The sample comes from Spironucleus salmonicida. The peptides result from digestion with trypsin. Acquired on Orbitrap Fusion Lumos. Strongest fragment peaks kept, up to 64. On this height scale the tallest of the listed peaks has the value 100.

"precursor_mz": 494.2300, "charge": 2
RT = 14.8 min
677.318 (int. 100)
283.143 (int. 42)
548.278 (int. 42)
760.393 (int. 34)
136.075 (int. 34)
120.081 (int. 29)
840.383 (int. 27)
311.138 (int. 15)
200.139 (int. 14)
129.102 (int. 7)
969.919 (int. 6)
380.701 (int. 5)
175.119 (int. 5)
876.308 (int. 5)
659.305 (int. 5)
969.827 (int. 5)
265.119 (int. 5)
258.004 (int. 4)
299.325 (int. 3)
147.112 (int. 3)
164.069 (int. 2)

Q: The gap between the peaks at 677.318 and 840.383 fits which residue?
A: The interval measures 163.065 and matches tyrosine (Y), residue mass 163.063.

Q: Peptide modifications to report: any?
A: No reportable modification.

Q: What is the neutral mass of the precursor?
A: Applying (m/z − 1.00728) × 2 yields 986.445 Da.

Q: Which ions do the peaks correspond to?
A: 120.081 [imm F] | 136.075 [imm Y] | 175.119 [y1] | 283.143 [a2] | 311.138 [b2] | 548.278 [y5] | 659.305 [y6-H2O] | 677.318 [y6] | 840.383 [y7]

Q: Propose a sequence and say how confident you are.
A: FYESSQAR
Confidence: 0.99
Competing matches: nothing close

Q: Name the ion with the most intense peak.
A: m/z 677.318 corresponds to y6, i.e. the last 6 residues (ESSQAR), charge 1+.

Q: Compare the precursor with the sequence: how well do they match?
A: Taking 494.2302 as the calculated m/z, the error equals -0.3 ppm.

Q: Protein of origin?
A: Uncharacterized protein (SS50377_20175, A0A9P8S133), residues 178 to 185 (not unique: other genes encoding it, 1).